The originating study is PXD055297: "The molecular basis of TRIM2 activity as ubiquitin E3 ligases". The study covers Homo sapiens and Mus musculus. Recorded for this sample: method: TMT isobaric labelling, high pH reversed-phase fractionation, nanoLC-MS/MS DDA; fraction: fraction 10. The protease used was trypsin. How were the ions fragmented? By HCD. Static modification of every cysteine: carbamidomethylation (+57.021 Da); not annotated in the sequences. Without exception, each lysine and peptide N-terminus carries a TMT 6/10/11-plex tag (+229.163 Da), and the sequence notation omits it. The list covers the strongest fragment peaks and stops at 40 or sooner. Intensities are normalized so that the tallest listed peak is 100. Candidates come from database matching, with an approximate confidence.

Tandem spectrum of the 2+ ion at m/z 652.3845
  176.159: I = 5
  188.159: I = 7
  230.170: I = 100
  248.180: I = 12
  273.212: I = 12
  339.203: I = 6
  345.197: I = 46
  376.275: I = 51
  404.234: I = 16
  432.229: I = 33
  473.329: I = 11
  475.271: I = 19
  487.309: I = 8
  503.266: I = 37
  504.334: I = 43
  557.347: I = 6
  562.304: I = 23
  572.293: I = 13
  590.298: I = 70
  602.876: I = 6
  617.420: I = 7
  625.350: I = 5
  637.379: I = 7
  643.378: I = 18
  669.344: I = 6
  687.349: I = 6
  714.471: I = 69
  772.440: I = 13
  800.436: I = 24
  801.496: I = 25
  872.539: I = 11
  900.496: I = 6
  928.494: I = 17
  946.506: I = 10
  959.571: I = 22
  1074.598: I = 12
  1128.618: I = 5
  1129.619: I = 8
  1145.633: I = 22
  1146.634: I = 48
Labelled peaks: y1 (376.275), y2 (504.334), y3 (617.420), y4 (714.471), y5 (801.496), y6 (872.539), y7 (959.571), b1 (345.197), b2 (432.229), b3 (503.266), b4 (590.298), b5 (687.349), b6 (800.436), b7 (928.494), y2-NH3 (487.309), b4-H2O (572.293), b5-H2O (669.344), a2 (404.234), a3 (475.271), a4 (562.304), a6 (772.440), a7 (900.496), precursor-H2O^2 (643.378), internal PIQ (339.203), intact tag (230.170)
Proposed sequence: DSASPIQK (0.99)
Mods: only the fixed ones
Molecular formula: C51[13C]8H100N12[15N]2O18
Protein: Treacle protein (Tcof1, O08784)
Residues: 1300-1307
Species: Mus musculus
Measured neutral mass: 1302.754 Da
Stretches of unproven order: none